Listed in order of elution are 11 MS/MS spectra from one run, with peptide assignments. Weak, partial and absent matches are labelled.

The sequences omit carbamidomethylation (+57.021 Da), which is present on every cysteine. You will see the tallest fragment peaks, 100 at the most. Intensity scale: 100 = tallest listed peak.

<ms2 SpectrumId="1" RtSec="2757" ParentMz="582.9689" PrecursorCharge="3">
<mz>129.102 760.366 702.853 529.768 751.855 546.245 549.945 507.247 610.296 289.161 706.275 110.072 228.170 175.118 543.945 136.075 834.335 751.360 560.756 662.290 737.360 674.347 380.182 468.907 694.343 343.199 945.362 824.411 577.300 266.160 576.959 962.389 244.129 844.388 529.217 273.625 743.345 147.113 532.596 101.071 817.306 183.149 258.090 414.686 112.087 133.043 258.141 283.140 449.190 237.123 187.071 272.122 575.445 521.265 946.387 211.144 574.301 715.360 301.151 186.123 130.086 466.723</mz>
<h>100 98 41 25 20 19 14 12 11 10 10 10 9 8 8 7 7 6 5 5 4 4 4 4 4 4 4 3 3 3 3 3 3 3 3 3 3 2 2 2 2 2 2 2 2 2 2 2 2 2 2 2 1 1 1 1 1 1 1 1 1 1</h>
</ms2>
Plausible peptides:
- VKDGKVCVSAERENR - 0.99
PTMs: only the fixed ones | Theoretical neutral mass: 1745.8843 Da | Cleavages seen: 9 of 14 | Protein: Outer dense fiber protein 1 (ODF1, Q14990) | Protein's organism: Homo sapiens | Residues whose order the peaks leave open: C7-E11, R12-E13
Fragment ions: imm R-NH3 at 112.087 | imm C(cam) at 133.043 | y1+ at 175.118 | int GK at 186.123 | b2-NH3+ at 211.144 | b2+ at 228.170 | int KD at 244.129 | y2+ at 289.161 | int KDG at 301.151 | b3+ at 343.199 | y12+++ at 468.907 | y13+++ at 507.247 | y14+++ at 549.945 | y9++ at 560.756 | y4+ at 574.301 | precursor-H2O+++ at 576.959 | precursor-NH3+++ at 577.300 | y10++ at 610.296 | y11++ at 674.347 | y12-NH3++ at 694.343 | y12++ at 702.853 | y13-H2O++ at 751.360 | y13-NH3++ at 751.855 | y13++ at 760.366 | y14++ at 824.411 | y7-NH3+ at 844.388

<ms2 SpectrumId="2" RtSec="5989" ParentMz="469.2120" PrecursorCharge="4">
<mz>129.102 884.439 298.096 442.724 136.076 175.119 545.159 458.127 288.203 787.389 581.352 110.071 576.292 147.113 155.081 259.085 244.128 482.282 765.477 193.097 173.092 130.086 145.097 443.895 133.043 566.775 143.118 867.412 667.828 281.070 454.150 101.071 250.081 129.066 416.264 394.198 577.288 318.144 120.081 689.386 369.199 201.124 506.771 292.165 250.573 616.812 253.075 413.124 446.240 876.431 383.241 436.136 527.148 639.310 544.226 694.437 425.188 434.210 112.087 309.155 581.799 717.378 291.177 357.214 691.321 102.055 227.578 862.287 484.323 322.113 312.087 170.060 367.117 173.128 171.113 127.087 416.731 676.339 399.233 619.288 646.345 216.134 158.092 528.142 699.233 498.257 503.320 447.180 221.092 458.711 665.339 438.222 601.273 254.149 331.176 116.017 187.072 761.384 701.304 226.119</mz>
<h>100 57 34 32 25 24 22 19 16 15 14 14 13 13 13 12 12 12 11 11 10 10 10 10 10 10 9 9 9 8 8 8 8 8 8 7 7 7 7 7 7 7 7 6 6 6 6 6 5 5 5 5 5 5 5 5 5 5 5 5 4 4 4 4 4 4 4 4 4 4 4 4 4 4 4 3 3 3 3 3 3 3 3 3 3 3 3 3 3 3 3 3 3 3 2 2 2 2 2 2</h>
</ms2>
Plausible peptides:
- CHCSPGYKPPNCQIR - 0.99
PTMs: only the fixed ones | Theoretical neutral mass: 1872.8182 Da | Cleavages seen: 12 of 14 | Protein: Disintegrin and metalloproteinase domain-containing protein 32 (ADAM32, Q8TC27) | Protein's organism: Homo sapiens | Residues whose order the peaks leave open: C1-H2, P10-N11
Fragment ions: imm Q at 101.071 | imm H at 110.071 | imm R-NH3 at 112.087 | int PG-CO at 127.087 | a1+ at 133.043 | imm Y at 136.076 | int PG at 155.081 | y1-NH3+ at 158.092 | y1+ at 175.119 | int GY-CO at 193.097 | int GY at 221.092 | y2+ at 288.203 | int YK at 292.165 | b2+ at 298.096 | int PPN at 309.155 | int PGY at 318.144 | y6++ at 394.198 | y3-NH3+ at 399.233 | y3+ at 416.264 | y7-NH3++ at 434.210 | y7++ at 442.724 | y11+++ at 443.895 | int PGYK at 446.240 | b3+ at 458.127 | y8-NH3++ at 498.257 | y8++ at 506.771 | b4-H2O+ at 527.148 | b9++ at 544.226 | b4+ at 545.159 | y4+ at 576.292 | y10++ at 616.812 | y11++ at 665.339 | b6+ at 699.233 | y6+ at 787.389 | y7-NH3+ at 867.412 | y7+ at 884.439

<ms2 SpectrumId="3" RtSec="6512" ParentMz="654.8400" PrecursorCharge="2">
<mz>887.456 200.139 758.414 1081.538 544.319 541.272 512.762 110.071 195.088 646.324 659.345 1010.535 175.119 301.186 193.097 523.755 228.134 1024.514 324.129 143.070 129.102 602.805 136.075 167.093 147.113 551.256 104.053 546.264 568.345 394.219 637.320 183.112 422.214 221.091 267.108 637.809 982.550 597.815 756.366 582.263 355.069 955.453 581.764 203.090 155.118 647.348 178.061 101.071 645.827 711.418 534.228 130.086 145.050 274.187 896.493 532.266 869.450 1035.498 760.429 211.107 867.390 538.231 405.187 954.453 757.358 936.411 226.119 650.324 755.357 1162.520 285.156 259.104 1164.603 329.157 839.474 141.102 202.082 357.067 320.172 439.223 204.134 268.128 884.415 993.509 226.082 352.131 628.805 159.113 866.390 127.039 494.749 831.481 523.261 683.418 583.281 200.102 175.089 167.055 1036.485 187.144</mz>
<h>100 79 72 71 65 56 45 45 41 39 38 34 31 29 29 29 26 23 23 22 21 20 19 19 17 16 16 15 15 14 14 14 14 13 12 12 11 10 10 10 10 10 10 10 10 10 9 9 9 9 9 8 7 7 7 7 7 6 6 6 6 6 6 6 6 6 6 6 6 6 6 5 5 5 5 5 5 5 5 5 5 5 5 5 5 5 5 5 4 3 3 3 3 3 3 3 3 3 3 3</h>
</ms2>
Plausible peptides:
- NIGHEVDGNVVR - 0.90
PTMs: none | Theoretical neutral mass: 1307.6582 Da | Cleavages seen: 10 of 11 | Protein: Tektin-like protein 1 (TEKTL1, Q8IYK2) | Protein's organism: Homo sapiens | Residues whose order the peaks leave open: G8-N9
Fragment ions: imm H at 110.071 | int GH-CO at 167.093 | y1+ at 175.119 | int GH at 195.088 | a2+ at 200.139 | b2-NH3+ at 211.107 | b2+ at 228.134 | int HE at 267.108 | b3-NH3+ at 268.128 | y2+ at 274.187 | b3+ at 285.156 | int GHE at 324.129 | a4+ at 394.219 | b4-NH3+ at 405.187 | b4+ at 422.214 | y9++ at 512.762 | a5+ at 523.261 | y10-H2O++ at 532.266 | b5-NH3+ at 534.228 | y10++ at 541.272 | y5+ at 544.319 | b5+ at 551.256 | y11++ at 597.815 | precursor-H2O++ at 645.827 | precursor-NH3++ at 646.324 | b6+ at 650.324 | y6+ at 659.345 | y7+ at 758.414 | y8-H2O+ at 869.450 | y8+ at 887.456 | b9+ at 936.411 | y9+ at 1024.514 | y10+ at 1081.538

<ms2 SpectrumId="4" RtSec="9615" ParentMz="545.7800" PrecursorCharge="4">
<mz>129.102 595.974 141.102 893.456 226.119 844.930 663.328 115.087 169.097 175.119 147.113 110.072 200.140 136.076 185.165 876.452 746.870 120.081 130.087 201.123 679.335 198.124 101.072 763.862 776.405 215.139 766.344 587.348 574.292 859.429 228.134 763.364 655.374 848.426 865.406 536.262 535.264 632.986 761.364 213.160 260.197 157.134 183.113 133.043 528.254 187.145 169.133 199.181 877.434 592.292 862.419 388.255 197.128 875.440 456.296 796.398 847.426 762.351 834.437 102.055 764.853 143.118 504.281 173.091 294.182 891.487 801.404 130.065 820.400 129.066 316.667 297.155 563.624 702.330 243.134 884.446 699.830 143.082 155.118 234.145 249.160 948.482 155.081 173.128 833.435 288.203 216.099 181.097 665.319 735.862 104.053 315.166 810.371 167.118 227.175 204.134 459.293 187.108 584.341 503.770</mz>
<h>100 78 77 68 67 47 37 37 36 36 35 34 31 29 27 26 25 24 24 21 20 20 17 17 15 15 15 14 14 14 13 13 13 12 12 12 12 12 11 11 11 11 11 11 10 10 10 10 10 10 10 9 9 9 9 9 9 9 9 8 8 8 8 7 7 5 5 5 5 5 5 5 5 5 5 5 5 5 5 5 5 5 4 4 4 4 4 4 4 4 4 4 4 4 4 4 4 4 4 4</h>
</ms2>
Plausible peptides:
- PAPQ(+0.98)PPVPRPEHCEGAAAGLK - 0.60
- PAPQPPVPRPEHCEGAAAGLK picked at isotope +1 - 0.35
Protein: Protein ZNRD2 (ZNRD2, O60232) | Protein's organism: Homo sapiens
Fragment ions, taking the likeliest candidate: imm E at 102.055 | imm H at 110.072 | y1-H2O+ at 129.102 | y1-NH3+ at 130.087 | imm C(cam) at 133.043 | a2+ at 141.102 | y1+ at 147.113 | b2+ at 169.097 | y2+ at 260.197 | y7++ at 294.182 | y4+ at 388.255 | y5+ at 459.293 | y16+++ at 563.624 | y7+ at 587.348 | y17+++ at 595.974 | y14++ at 746.870 | y15++ at 796.398 | y16++ at 844.930 | y17-H2O++ at 884.446 | y17++ at 893.456

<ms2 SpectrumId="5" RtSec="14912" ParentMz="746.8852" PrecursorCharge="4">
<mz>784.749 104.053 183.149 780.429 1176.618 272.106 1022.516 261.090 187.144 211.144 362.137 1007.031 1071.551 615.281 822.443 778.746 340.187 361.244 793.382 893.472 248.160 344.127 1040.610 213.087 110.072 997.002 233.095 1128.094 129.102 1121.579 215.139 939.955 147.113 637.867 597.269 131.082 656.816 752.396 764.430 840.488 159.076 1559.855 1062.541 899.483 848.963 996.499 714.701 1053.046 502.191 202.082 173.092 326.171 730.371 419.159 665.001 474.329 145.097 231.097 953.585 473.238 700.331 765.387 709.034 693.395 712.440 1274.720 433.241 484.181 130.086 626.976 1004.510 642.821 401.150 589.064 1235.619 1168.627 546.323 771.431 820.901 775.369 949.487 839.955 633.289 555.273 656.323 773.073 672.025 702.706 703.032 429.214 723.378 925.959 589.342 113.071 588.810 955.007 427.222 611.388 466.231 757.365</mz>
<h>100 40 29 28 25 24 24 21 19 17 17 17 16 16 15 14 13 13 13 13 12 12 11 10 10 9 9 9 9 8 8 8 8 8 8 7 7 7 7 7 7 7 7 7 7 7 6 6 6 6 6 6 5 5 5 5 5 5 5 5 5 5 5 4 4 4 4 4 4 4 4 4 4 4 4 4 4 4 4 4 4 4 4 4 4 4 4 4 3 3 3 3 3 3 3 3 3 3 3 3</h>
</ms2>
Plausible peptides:
- GTMETLPLESQTHPTSPHSLQTHILTK - 0.99
PTMs: none | Theoretical neutral mass: 2983.5073 Da | Cleavages seen: 21 of 26 | Protein: Protein SPATA31F1 (SPATA31F1, Q6ZU69) | Protein's organism: Homo sapiens | Residues whose order the peaks leave open: G1-T2, M3-E4, S10-Q11, P14-S16
Fragment ions: imm M at 104.053 | imm H at 110.072 | y1-H2O+ at 129.102 | y1-NH3+ at 130.086 | a2+ at 131.082 | y1+ at 147.113 | b2+ at 159.076 | int LP-CO at 183.149 | int TL-CO at 187.144 | int LP at 211.144 | int ET-H2O at 213.087 | int TL at 215.139 | int ET at 231.097 | int TM at 233.095 | y2+ at 248.160 | int ME at 261.090 | b3-H2O+ at 272.106 | int PLE at 340.187 | int TME-H2O at 344.127 | y3+ at 361.244 | int TME at 362.137 | b4-H2O+ at 401.150 | b4+ at 419.159 | int PLES at 427.222 | y4+ at 474.329 | int PLESQ at 555.273 | y10++ at 589.342 | y5+ at 611.388 | b6-H2O+ at 615.281 | b6+ at 633.289 | y11++ at 637.867 | int PLESQT at 656.323 | y6+ at 712.440 | y19+++ at 714.701 | y20+++ at 752.396 | y14-H2O++ at 771.431 | y14++ at 780.429 | y21+++ at 784.749 | y22+++ at 822.443 | y15-H2O++ at 839.955 | y7+ at 840.488 | y15++ at 848.963 | y16++ at 899.483 | y8+ at 953.585 | y17-NH3++ at 955.007 | y18++ at 1007.031 | y9+ at 1040.610 | y19-H2O++ at 1062.541 | y19++ at 1071.551 | y20++ at 1128.094 | y21++ at 1176.618 | y11+ at 1274.720 | y14+ at 1559.855

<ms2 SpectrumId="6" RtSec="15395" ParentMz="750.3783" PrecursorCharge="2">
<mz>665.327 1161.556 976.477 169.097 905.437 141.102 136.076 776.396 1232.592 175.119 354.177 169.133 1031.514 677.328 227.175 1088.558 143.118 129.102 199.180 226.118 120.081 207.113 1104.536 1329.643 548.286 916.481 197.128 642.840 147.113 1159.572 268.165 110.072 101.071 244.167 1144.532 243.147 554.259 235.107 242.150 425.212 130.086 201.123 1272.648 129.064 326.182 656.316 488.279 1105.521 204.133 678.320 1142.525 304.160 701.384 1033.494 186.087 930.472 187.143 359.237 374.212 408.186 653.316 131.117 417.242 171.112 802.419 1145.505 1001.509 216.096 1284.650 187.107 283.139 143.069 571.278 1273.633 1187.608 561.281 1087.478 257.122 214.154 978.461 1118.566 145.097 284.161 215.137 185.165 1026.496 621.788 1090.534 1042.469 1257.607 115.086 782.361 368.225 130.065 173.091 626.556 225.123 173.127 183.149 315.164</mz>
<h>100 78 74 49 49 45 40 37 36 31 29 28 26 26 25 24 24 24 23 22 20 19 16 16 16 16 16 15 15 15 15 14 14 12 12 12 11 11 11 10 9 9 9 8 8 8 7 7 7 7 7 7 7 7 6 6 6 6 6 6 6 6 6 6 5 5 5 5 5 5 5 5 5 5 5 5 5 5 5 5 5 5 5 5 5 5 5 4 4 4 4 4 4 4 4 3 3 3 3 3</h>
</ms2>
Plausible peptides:
- GLPAGQAEVEMIER - 0.99
PTMs: none | Theoretical neutral mass: 1498.7450 Da | Cleavages seen: 12 of 13 | Protein: Cilia- and flagella-associated protein 91 (CFAP91, Q7Z4T9) | Protein's organism: Homo sapiens | Residues whose order the peaks leave open: G1-L2
Fragment ions: imm Q at 101.071 | a2+ at 143.118 | b2+ at 171.112 | y1+ at 175.119 | int PAG at 226.118 | int AGQ at 257.122 | b3+ at 268.165 | y2+ at 304.160 | int PAGQ at 354.177 | y3+ at 417.242 | int PAGQA at 425.212 | y4+ at 548.286 | int PAGQAE at 554.259 | y12-H2O++ at 656.316 | y12++ at 665.327 | y5+ at 677.328 | y6+ at 776.396 | y7+ at 905.437 | y8+ at 976.477 | y9+ at 1104.536 | y10-NH3+ at 1144.532 | y10+ at 1161.556 | y11+ at 1232.592 | y12+ at 1329.643

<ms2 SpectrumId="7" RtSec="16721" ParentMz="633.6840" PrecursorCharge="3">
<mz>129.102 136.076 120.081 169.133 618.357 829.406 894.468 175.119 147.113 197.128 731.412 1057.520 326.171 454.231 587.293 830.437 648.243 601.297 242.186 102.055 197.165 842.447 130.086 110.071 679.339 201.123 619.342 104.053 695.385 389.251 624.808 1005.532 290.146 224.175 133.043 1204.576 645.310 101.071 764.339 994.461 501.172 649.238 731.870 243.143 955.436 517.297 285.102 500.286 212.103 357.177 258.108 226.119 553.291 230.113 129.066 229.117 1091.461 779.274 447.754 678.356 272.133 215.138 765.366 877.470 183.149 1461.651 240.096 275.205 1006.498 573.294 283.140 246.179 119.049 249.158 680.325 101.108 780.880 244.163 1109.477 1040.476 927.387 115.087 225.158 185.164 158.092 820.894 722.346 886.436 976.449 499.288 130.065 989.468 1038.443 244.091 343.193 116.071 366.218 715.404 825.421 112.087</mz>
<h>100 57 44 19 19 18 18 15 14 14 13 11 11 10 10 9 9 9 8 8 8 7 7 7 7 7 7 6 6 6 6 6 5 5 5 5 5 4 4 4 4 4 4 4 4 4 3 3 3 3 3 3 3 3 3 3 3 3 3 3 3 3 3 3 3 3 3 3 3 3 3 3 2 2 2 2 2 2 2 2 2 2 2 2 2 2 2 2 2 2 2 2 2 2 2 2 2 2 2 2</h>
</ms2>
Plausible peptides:
- KLPVEQFYYLTQNKK - 0.99
PTMs: none | Theoretical neutral mass: 1898.0302 Da | Cleavages seen: 7 of 14 | Protein: Sperm-associated microtubule inner protein 4 (SPMIP4, Q8N865) | Protein's organism: Homo sapiens | Residues whose order the peaks leave open: K1-L2, P3-Y8, T11-Q12
Fragment ions: imm Q at 101.071 | a1+ at 101.108 | imm E at 102.055 | imm F at 120.081 | y1-H2O+ at 129.102 | y1-NH3+ at 130.086 | imm Y at 136.076 | y1+ at 147.113 | b2-H2O+ at 224.175 | b2-NH3+ at 225.158 | b2+ at 242.186 | y2+ at 275.205 | int PVE at 326.171 | int VEQ at 357.177 | y6++ at 366.218 | y3+ at 389.251 | y7++ at 447.754 | int PVEQ at 454.231 | y4-NH3+ at 500.286 | y13+++ at 553.291 | int PVEQF at 601.297 | y5+ at 618.357 | y7-NH3+ at 877.470 | b8+ at 1005.532

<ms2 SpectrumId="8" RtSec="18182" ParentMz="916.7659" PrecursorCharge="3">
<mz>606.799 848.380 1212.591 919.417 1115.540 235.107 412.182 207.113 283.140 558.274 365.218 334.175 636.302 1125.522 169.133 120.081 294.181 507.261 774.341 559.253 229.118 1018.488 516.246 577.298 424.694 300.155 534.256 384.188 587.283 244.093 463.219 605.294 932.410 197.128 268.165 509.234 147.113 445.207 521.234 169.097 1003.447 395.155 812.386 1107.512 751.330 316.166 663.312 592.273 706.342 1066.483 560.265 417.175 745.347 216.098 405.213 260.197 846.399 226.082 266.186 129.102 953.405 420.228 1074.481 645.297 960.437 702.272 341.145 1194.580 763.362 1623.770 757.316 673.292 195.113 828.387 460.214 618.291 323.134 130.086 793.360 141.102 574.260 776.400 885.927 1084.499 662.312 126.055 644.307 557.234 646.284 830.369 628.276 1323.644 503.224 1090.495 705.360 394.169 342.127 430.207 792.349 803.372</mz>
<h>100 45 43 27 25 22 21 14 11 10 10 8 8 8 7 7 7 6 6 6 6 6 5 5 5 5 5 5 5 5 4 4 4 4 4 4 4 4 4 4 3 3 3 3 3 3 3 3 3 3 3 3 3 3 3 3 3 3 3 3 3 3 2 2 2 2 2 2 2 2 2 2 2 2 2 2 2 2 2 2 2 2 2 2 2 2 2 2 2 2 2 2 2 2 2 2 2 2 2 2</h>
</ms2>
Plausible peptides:
- SFVEAAGTTNFPANEPPVAPDESCLK - 0.99
PTMs: only the fixed ones | Theoretical neutral mass: 2747.2749 Da | Cleavages seen: 20 of 25 | Protein: A-kinase anchor protein 3 (AKAP3, O75969) | Protein's organism: Homo sapiens | Residues whose order the peaks leave open: S1-F2, T9-N10, P12-E15
Fragment ions: imm F at 120.081 | y1-H2O+ at 129.102 | y1-NH3+ at 130.086 | int PA-CO at 141.102 | y1+ at 147.113 | int PA at 169.097 | int PV-CO at 169.133 | int PP at 195.113 | int PV at 197.128 | a2+ at 207.113 | int TN at 216.098 | int NE-H2O at 226.082 | int VE at 229.118 | b2+ at 235.107 | int NE at 244.093 | y2+ at 260.197 | int PVA at 268.165 | int PAN at 283.140 | int PPV at 294.181 | int VEA at 300.155 | b3-H2O+ at 316.166 | int NEP-H2O at 323.134 | b3+ at 334.175 | int NEP at 341.145 | int PDE at 342.127 | int PPVA at 365.218 | int PANE at 412.182 | y3+ at 420.228 | y7++ at 424.694 | int NFPA at 430.207 | b4-H2O+ at 445.207 | y8++ at 460.214 | b4+ at 463.219 | y4+ at 507.261 | int PANEP at 509.234 | b5-H2O+ at 516.246 | b5+ at 534.256 | y10++ at 558.274 | a6+ at 577.298 | b6-H2O+ at 587.283 | b6+ at 605.294 | y11++ at 606.799 | y5-H2O+ at 618.291 | y5+ at 636.302 | b7-H2O+ at 644.307 | b7+ at 662.312 | int PDESCL at 702.272 | b8-H2O+ at 745.347 | y6+ at 751.330 | b8+ at 763.362 | y15++ at 812.386 | y7-H2O+ at 830.369 | b9-H2O+ at 846.399 | y7+ at 848.380 | y16++ at 885.927 | y8+ at 919.417 | b10-H2O+ at 960.437 | y9+ at 1018.488 | b11-H2O+ at 1107.512 | y10+ at 1115.540 | b11+ at 1125.522 | y11-H2O+ at 1194.580 | y11+ at 1212.591 | y15+ at 1623.770

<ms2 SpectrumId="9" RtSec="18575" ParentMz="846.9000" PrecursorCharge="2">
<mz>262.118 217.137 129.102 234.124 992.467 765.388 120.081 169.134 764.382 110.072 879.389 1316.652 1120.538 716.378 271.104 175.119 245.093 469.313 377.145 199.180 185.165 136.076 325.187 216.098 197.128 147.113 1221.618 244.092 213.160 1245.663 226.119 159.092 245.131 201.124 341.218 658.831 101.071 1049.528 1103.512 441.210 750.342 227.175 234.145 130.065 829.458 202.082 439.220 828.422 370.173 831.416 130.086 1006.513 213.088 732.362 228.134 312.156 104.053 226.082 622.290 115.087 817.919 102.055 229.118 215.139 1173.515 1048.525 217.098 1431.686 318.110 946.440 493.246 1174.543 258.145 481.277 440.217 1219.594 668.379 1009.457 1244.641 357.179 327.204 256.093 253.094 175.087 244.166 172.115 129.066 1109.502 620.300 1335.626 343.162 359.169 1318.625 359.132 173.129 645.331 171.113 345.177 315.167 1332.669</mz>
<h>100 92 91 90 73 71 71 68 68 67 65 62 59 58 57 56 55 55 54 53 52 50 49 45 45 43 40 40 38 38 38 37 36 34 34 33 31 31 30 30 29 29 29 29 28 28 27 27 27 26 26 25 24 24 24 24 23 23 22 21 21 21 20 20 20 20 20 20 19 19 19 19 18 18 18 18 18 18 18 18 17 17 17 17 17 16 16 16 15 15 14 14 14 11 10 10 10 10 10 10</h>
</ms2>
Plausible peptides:
- NFDPVQIEQEMQSK - 0.99
PTMs: none | Theoretical neutral mass: 1691.7825 Da | Cleavages seen: 11 of 13 | Protein: Sperm-associated antigen 17 (SPAG17, Q6Q759) | Protein's organism: Homo sapiens | Residues whose order the peaks leave open: N1-F2, M11-Q12
Fragment ions: imm Q at 101.071 | imm E at 102.055 | imm M at 104.053 | imm F at 120.081 | y1-H2O+ at 129.102 | y1-NH3+ at 130.086 | y1+ at 147.113 | a2+ at 234.124 | y2+ at 234.145 | b2-NH3+ at 245.093 | b2+ at 262.118 | int DPV at 312.156 | int PVQ at 325.187 | int VQI at 341.218 | y3-NH3+ at 345.177 | b3-H2O+ at 359.132 | b3+ at 377.145 | int DPVQ at 440.217 | y4+ at 493.246 | y5+ at 622.290 | y11++ at 658.831 | y6+ at 750.342 | y7+ at 879.389 | y8+ at 992.467 | y9-NH3+ at 1103.512 | y9+ at 1120.538 | y10+ at 1219.594 | y11+ at 1316.652 | y12+ at 1431.686

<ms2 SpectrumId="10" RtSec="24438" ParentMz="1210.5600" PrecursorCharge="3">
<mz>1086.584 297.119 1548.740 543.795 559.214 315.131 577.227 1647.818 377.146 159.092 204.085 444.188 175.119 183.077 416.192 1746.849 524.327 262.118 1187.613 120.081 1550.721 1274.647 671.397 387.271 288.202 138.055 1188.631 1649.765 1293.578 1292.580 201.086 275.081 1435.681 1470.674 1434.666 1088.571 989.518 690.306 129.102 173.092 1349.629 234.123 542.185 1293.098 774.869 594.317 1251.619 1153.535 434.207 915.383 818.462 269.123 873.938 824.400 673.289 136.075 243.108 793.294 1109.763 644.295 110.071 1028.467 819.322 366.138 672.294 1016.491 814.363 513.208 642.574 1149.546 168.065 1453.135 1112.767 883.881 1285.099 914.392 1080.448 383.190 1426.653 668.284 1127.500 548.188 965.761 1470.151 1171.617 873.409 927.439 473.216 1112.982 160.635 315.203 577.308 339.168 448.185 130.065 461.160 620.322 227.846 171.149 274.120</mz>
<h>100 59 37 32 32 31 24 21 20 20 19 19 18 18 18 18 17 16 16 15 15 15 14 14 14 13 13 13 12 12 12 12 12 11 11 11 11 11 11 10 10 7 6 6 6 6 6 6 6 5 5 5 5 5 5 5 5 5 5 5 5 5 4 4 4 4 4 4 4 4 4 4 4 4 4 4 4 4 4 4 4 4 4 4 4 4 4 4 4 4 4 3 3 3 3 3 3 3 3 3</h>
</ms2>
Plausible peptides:
- EANFDINQLYDCN(+0.98)WVVVNCSTPGNFFHVLR - 0.60
- EANFDIN(+0.98)QLYDCNWVVVNCSTPGNFFHVLR - 0.20
- EANFDINQ(+0.98)LYDCNWVVVNCSTPGNFFHVLR - 0.15
Protein: 2-oxoglutarate dehydrogenase complex component E1 (OGDH, Q02218) | Protein's organism: Homo sapiens
Fragment ions, taking the likeliest candidate: imm H at 110.071 | imm F at 120.081 | imm Y at 136.075 | imm W at 159.092 | a2+ at 173.092 | y1+ at 175.119 | b2-H2O+ at 183.077 | b2+ at 201.086 | int NF-CO at 234.123 | int NQ at 243.108 | int NF at 262.118 | int PGN at 269.123 | int NC at 275.081 | y2+ at 288.202 | b3-H2O+ at 297.119 | b3+ at 315.131 | int NFD at 377.146 | y3+ at 387.271 | int PGNF at 416.192 | b4-H2O+ at 444.188 | int VVNC at 473.216 | y4+ at 524.327 | y9++ at 543.795 | b5-H2O+ at 559.214 | b5+ at 577.227 | y10++ at 594.317 | y5+ at 671.397 | b6-H2O+ at 672.294 | b6-NH3+ at 673.289 | b6+ at 690.306 | y13++ at 774.869 | y6+ at 818.462 | y14++ at 824.400 | y15++ at 873.938 | b8-H2O+ at 914.392 | b8-NH3+ at 915.383 | y8+ at 989.518 | b9-NH3+ at 1028.467 | y9+ at 1086.584 | y10+ at 1187.613 | y11+ at 1274.647 | y21++ at 1293.098 | y22++ at 1349.629 | y24++ at 1470.674 | y13+ at 1548.740 | y14+ at 1647.818 | y27-NH3++ at 1649.765 | y15+ at 1746.849

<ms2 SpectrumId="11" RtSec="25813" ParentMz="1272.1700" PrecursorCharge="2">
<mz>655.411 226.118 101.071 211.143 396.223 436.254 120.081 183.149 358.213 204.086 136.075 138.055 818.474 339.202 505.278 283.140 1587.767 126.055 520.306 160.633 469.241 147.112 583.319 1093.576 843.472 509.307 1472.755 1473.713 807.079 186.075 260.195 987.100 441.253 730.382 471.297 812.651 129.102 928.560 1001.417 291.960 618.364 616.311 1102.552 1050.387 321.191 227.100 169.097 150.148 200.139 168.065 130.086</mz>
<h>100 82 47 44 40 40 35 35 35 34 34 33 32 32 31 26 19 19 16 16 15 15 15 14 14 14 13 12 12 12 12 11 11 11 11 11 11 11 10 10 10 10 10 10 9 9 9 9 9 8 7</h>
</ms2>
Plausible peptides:
- IPQPLFFINSEYFQ(+0.98)YPANIIK - 0.60
- IPQPLFFIN(+0.98)SEYFQYPANIIK - 0.40
Protein: Platelet-activating factor acetylhydrolase (PLA2G7, Q13093) | Protein's organism: Homo sapiens
Fragment ions, taking the likeliest candidate: imm Q at 101.071 | imm F at 120.081 | y1-H2O+ at 129.102 | y1-NH3+ at 130.086 | imm Y at 136.075 | y1+ at 147.112 | int PA at 169.097 | a2+ at 183.149 | b2+ at 211.143 | int PQ at 226.118 | y2+ at 260.195 | int PAN at 283.140 | b3-H2O+ at 321.191 | b3+ at 339.202 | int PLF at 358.213 | int PANI at 396.223 | b4+ at 436.254 | int PLFF at 505.278 | int PANII at 509.307 | int PQPLF at 583.319 | int PLFFI at 618.364 | y6+ at 655.411 | y7+ at 818.474 | b7+ at 843.472 | y12+ at 1473.713 | y13+ at 1587.767

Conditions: The sample under study is from Homo sapiens. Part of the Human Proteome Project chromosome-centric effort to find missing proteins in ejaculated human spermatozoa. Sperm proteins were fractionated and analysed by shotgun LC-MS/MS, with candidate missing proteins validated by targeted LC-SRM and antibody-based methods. Conditions of this sample: material: ejaculated spermatozoa. Digestion of the proteins employed trypsin. The data were collected using HCD fragmentation.